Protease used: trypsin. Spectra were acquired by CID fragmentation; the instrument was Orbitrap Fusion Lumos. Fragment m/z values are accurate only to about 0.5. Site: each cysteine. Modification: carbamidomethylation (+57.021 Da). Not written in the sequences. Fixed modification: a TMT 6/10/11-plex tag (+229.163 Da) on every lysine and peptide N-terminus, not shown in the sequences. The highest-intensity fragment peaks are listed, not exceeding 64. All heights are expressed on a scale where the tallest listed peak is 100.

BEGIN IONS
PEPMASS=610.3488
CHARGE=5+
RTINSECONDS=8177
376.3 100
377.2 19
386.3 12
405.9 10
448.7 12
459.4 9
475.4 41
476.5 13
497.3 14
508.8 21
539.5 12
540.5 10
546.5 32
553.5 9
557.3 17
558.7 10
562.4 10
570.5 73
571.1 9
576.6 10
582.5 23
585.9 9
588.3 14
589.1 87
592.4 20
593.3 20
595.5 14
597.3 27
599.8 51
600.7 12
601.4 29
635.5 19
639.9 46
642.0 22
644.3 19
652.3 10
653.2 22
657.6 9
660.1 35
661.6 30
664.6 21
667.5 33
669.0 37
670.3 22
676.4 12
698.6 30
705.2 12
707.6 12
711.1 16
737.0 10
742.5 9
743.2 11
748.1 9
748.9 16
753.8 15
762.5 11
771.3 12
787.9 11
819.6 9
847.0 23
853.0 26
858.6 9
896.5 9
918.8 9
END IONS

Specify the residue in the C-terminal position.
That is lysine (K).

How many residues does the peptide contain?
Number of residues: 23.

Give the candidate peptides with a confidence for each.
* IITITGTQDQIQNAQYLLQNSVK | very strong, 99%

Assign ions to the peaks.
y_1 at 376.3 | y_2 at 475.4 | b_11-H2O 2+ at 698.6 | y_9 2+ at 661.6 | y_1 M+1 at 377.2 | b_3 at 557.3 | y_2 M+1 at 476.5 | b_11 2+ at 707.6 | y_4 at 676.4 | y_3 at 562.4